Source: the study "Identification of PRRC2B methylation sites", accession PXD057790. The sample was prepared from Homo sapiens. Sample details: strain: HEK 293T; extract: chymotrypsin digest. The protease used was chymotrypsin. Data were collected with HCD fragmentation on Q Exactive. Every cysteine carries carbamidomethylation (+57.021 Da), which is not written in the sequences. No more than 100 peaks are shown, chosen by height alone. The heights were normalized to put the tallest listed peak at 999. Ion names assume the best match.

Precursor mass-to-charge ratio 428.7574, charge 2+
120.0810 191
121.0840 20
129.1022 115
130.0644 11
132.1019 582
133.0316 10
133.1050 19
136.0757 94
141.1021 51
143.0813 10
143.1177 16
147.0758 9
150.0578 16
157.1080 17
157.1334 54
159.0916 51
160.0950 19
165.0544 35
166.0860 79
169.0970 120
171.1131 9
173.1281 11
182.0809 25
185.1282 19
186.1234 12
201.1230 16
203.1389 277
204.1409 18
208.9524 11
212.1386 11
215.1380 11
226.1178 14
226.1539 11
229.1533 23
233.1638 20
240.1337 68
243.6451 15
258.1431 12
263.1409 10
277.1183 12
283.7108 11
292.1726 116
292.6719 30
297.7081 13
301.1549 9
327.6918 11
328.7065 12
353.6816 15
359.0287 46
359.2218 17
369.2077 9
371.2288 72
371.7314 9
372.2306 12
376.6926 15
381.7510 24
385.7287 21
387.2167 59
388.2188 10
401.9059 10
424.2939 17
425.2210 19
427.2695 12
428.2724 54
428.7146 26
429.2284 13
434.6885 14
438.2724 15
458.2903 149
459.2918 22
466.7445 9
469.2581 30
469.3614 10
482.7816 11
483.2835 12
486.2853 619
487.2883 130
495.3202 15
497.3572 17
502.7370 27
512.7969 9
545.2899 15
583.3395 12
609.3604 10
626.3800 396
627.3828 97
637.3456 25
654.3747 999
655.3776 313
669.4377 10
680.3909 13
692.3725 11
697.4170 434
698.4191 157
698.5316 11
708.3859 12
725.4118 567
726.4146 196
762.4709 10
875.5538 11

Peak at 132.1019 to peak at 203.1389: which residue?
Peak-to-peak difference 71.0370; matches alanine (A), residue mass 71.0371.

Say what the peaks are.
* 132.1019 = y1
* 133.1050 = y1 iso1
* 141.1021 = int. PA-28
* 143.0813 = int. AA
* 169.0970 = int. PA
* 185.1282 = y2-18
* 203.1389 = y2
* 204.1409 = y2 iso1
* 240.1337 = int. PAA
* 243.6451 = b4^2
* 292.1726 = b5^2
* 292.6719 = b5^2 iso1
* 327.6918 = b6^2
* 359.2218 = a3
* 369.2077 = b3-18
* 371.2288 = y4
* 372.2306 = y4 iso1
* 387.2167 = b3
* 388.2188 = b3 iso1
* 458.2903 = a4
* 459.2918 = a4 iso1
* 469.2581 = b4-17
* 486.2853 = b4
* 487.2883 = b4 iso1
* 583.3395 = b5
* 626.3800 = a6
* 627.3828 = a6 iso1
* 637.3456 = b6-17
* 654.3747 = b6
* 655.3776 = b6 iso1
* 697.4170 = a7
* 698.4191 = a7 iso1
* 708.3859 = b7-17
* 725.4118 = b7
* 726.4146 = b7 iso1

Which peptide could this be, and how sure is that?
RMVVPAAL, 99%

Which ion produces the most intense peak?
Identity of m/z 654.3747: b6 - the first 6 residues (RMVVPA), charge 1+.

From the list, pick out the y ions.
y1, y2 and y4.

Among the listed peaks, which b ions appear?
b3, b4, b5, b6 and b7.